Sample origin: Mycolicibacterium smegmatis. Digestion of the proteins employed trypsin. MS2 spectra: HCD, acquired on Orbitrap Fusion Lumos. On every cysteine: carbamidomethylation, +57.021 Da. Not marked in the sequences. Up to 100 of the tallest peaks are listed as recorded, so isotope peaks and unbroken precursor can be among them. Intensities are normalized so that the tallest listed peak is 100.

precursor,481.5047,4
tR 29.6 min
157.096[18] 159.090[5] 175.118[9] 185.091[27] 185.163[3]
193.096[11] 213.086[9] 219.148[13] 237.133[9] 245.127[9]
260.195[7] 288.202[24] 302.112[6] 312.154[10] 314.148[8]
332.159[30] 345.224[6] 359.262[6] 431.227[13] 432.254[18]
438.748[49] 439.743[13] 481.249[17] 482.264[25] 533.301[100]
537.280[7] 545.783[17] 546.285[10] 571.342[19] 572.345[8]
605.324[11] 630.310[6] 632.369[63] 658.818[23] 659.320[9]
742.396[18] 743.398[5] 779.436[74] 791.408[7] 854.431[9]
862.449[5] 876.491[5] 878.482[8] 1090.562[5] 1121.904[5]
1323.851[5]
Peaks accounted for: 175.118: y1 +R | 288.202: y2 +I | 605.324: y5 +TTD | 630.310: y11²⁺ | 237.133: b2 +VH | 878.482: b8 | 439.743: b8²⁺ | 1090.562: b10 +PD | 545.783: b10²⁺ | 431.227: b8-NH3²⁺ | 312.154: int(DVP) | 546.285: b10²⁺ M+1
Possible sequences:
1. VHASRLDVPDVETTDIR (probable)
Modifications: none
Calculated mass: 1921.9858 Da
Backbone bonds with an ion: 7 of 16
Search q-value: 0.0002
Residues the ladder does not order: V1-H2, A3-L6, D7-V8, P9-D10, V11-E12, T13-D15
Apparently also in the isolation window: SPFVTSGLR (2+), giving 185.091: b2 | 332.159: b3 | 345.224: y3 | 432.254: y4 | 533.301: y5 | 632.369: y6 | 779.436: y7 | 876.491: y8